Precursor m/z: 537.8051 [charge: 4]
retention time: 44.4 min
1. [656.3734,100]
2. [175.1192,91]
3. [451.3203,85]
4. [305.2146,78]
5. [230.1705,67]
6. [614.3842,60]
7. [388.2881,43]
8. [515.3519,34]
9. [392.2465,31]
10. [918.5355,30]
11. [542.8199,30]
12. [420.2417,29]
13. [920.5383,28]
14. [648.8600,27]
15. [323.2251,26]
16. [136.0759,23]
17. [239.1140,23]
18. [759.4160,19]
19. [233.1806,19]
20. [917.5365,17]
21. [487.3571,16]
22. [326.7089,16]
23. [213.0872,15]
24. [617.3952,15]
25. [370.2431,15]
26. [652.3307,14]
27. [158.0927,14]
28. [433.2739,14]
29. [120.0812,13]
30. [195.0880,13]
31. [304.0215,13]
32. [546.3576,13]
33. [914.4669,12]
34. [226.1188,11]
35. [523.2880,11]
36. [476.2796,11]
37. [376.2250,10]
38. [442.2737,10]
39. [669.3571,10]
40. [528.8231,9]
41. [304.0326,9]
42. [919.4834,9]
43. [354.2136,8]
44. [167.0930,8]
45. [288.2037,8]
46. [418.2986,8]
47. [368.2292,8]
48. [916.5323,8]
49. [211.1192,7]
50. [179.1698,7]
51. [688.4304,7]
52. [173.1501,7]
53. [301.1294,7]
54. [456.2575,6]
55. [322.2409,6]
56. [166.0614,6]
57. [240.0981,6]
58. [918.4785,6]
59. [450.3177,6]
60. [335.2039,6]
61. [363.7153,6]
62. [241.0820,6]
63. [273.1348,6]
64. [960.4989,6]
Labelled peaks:
136.08 imm. Y
305.21 whole tag
376.23 y3^2
392.25 b1
451.32 y1
523.29 b2
542.82 b4^2
614.38 y2
648.86 b6^2
652.33 b3
Possible identities:
1) (tmtpro)-SMEK(tmtpro)PDTHYK(tmtpro) 0.99
Mods: a TMTpro tag on the N-terminus, a TMTpro tag on K4 and a TMTpro tag on K10
Mass error: +2.2 ppm
Bond coverage: 8 of 9
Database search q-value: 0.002
Observed mass: 2147.191 Da

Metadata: Origin (species): Rattus norvegicus. Experimental condition: strain: Wistar (RjHan:WI), male; material: liver; fraction: 1. Peptides were generated by digestion with trypsin. Tandem mass spectra were obtained on Q Exactive HF by means of HCD fragmentation.